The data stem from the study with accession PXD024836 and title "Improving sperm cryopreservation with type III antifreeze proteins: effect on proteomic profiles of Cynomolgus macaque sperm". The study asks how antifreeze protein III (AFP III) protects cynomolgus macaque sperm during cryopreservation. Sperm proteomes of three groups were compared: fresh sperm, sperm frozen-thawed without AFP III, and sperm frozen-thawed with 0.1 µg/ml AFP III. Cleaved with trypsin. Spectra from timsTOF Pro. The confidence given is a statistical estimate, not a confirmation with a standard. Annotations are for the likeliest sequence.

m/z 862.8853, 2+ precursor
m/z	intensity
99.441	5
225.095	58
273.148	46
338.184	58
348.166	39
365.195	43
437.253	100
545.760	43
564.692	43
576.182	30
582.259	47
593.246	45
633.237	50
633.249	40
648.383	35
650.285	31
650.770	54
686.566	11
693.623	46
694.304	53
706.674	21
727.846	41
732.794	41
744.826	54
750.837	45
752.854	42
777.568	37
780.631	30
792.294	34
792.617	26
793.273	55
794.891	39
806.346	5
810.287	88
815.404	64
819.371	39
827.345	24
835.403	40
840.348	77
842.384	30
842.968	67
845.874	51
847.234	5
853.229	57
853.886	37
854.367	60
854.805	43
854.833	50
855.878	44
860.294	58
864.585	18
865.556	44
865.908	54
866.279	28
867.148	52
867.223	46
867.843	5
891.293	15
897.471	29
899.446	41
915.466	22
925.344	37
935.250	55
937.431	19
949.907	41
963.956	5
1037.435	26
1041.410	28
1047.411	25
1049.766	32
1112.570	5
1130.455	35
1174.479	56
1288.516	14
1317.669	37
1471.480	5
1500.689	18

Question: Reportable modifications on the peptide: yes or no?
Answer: Yes, the peptide carries carbamidomethylation on C9 and carbamidomethylation on C12.

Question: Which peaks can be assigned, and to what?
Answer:
y5: 650.285
y8 +LNC[+57.0215]: 1037.435
y9 +H: 1174.479
y10 +N: 1288.516
y11^2 +V: 694.304
y12 +L: 1500.689
y12^2: 750.837
y13^2 +H: 819.371
b2 +SH: 225.095
b3 +L: 338.184
b4 +V: 437.253
b8: 915.466
y5-NH3: 633.249
y6-H2O: 792.294
y6-NH3: 793.273
b8-H2O: 897.471
precursor-H2O^2: 853.886
precursor-NH3^2: 854.367
internal-NHL: 365.195

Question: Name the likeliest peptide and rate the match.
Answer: SHLVNHLNC[+57.0215]PMC[+57.0215]SR, probability 0.99

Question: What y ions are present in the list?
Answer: y5, y8, y9, y10, y11, y12 and y13.

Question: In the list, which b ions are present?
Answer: b2, b3, b4 and b8.